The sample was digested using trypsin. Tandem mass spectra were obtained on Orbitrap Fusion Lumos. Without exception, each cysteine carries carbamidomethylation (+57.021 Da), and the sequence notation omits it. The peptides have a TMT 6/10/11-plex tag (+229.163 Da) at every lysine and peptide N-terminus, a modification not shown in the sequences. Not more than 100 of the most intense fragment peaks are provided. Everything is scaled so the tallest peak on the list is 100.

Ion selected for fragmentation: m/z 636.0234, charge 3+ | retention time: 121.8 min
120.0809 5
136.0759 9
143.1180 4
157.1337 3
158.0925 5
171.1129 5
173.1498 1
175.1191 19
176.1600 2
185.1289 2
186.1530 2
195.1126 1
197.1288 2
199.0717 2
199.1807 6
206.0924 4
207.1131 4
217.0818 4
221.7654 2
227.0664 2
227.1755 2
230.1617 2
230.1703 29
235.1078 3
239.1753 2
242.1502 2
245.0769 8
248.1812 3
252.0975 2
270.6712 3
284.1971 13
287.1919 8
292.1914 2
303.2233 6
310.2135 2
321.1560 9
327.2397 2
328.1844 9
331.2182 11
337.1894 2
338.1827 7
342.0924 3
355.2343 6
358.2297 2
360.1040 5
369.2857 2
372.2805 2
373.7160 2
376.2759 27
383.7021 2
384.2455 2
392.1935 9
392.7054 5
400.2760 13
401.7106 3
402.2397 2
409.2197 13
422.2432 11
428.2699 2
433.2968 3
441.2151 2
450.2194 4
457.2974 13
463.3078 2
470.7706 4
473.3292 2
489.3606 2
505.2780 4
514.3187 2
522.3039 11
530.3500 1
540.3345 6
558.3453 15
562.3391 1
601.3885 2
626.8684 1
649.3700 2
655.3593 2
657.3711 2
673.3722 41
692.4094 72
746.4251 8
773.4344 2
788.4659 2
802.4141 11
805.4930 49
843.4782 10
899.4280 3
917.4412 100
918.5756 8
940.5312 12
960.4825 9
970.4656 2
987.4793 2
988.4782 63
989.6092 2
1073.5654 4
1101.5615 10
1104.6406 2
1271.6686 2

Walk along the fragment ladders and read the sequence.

The precursor's neutral mass is 1905.048 Da, given m/z 636.0234 and charge 3+.

y series read C-terminus first; origin at water plus a proton (19.018):
y1 175.1191: +156.1013 = R
y2 338.1827: +163.0636 = Y
y3 409.2197: +71.0370 = A
y4 522.3039: +113.0842 = L/I
y6 692.4094: +170.1055 = tentatively A + V, or G + L/I, order unknown
y7 805.4930: +113.0836 = L/I
y8 918.5756: +113.0826 = L/I
y9 989.6092: +71.0336 = A
y10 1104.6406: +115.0314 = D
Last y ion to whole peptide (MH+): 801.42 = an unassigned stretch

b series (read from the N-terminus; start 1.007, a proton):
b1 287.1919: +286.1846 = G with the terminal +229.16
b2 400.2760: +113.0841 = L/I
b3 457.2974: +57.0214 = G
b4 558.3453: +101.0479 = T
b5 673.3722: +115.0269 = D
b6 802.4141: +129.0419 = E
b7 917.4412: +115.0271 = D
b8 988.4782: +71.0370 = A
b9 1101.5615: +113.0833 = L/I
b11 1271.6686: +170.1071 = tentatively A + V, or G + L/I, order unknown

Across the two ladders, b 1271.6686 to the complement of y 692.4094: 57.02 = G
Across the two ladders, b 1271.6686 to the complement of y 522.3039: 113.09 = L/I

The matching sequence is GLGTDEDAIIGILAYR, which has a calculated mass of 1905.041 Da. Caveat: nothing in these steps tells L from I.

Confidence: secure, 99%
Ions assigned: 175.1191: y1, 338.1827: y2, 409.2197: y3, 522.3039: y4, 692.4094: y6, 805.4930: y7, 918.5756: y8, 989.6092: y9, 1104.6406: y10, 287.1919: b1, 400.2760: b2, 457.2974: b3, 558.3453: b4, 673.3722: b5, 802.4141: b6, 917.4412: b7, 988.4782: b8, 1101.5615: b9, 1271.6686: b11, 158.0925: y1-NH3, 321.1560: y2-NH3, 392.1935: y3-NH3, 505.2780: y4-NH3, 788.4659: y7-NH3, 540.3345: b4-H2O, 655.3593: b5-H2O, 899.4280: b7-H2O, 970.4656: b8-H2O, 372.2805: a2, 530.3500: a4, 960.4825: a8, 1073.5654: a9, 143.1180: int LG-CO, 157.1337: int AI-CO, 171.1129: int LG, 185.1289: int AI, 199.0717: int TD-H2O, 199.1807: int II-CO, 207.1131: int AY-CO, 217.0818: int TD, 227.0664: int DE-H2O, 227.1755: int II, 235.1078: int AY, 245.0769: int DE, 284.1971: int IIG, 342.0924: int DED-H2O, 355.2343: int AIIG, 360.1040: int DED, 136.0759: immonium Y, 230.1703: cleaved tag